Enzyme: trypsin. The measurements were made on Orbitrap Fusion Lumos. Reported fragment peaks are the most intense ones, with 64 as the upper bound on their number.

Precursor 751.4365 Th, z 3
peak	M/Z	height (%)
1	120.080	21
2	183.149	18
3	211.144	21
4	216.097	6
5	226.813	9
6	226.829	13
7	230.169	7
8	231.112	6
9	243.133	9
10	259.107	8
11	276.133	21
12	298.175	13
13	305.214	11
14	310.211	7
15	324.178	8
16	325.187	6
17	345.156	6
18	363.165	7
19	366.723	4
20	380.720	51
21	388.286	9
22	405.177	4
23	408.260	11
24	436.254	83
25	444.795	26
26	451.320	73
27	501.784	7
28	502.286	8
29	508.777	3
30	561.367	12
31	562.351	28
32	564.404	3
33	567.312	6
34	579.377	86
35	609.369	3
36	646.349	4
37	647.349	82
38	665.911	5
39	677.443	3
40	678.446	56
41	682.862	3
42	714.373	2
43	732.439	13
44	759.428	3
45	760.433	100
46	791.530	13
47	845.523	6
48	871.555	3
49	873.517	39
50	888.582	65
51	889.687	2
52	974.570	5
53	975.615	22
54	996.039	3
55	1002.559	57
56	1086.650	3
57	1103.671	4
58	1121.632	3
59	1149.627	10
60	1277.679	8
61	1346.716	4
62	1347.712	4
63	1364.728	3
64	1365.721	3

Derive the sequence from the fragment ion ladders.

The precursor sits at m/z 751.4365 with charge 3+, so the neutral mass is 2251.288 Da.

In the y series, reading runs from the C-terminus and begins at water plus a proton (19.018):
y1 451.320: +432.302 = K(+304.21)
y2 579.377: +128.057 = Q
y3 678.446: +99.069 = V
y4 791.530: +113.084 = L/I
y5 888.582: +97.052 = P
y6 975.615: +87.033 = S
y7 1103.671: +128.056 = Q
MH+ - last y ion: 1148.62 = a gap, left open

b series, read from the N-terminus, beginning at a proton (1.007):
b1 436.254: +435.247 = M with the terminal +304.21
b3 647.349: +211.095 = a gap that could be N + P
b4 760.433: +113.084 = L/I
b5 873.517: +113.084 = L/I
b6 1002.559: +129.042 = E
b7 1149.627: +147.068 = F
b8 1277.679: +128.052 = Q
b9 1364.728: +87.049 = S

That gives (tmtpro)-M<211.095>LLEFQSPLVQK(tmtpro); these steps do not settle the rest. Any L could be I.

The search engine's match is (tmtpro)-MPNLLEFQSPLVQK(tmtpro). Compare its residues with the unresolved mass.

- PN: calculated 211.096, observed 211.095
Calculated mass 2251.290 Da; observed 2251.288 Da.

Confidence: 99%
Fragment assignments: 760.43 b4; 579.38 y2; 436.25 b1; 647.35 b3; 451.32 y1; 888.58 y5; 1002.56 b6; 678.45 y3; 873.52 b5; 562.35 y2-NH3; 444.80 y5++; 975.62 y6; 276.13 internal FQ; 120.08 Imm-F; 211.14 internal PL; 183.15 internal PL-CO; 791.53 y4; 732.44 a4; 298.18 internal SPL; 561.37 y2-H2O; 305.21 whole tag; 408.26 a1; 1149.63 b7; 243.13 internal LE; 1277.68 b8; 310.21 internal PLV; 363.17 internal FQS; 216.10 internal QS; 345.16 internal FQS-H2O; 567.31 internal PNLLE; 325.19 internal PNL; 845.52 a5; 974.57 a6; 1347.71 b9-H2O iso1; 405.18 internal EFQ; 1346.72 b9-H2O; 1103.67 y7; 1365.72 b9 iso1; 1086.65 y7-NH3; 1121.63 a7; 871.56 y5-NH3; 1364.73 b9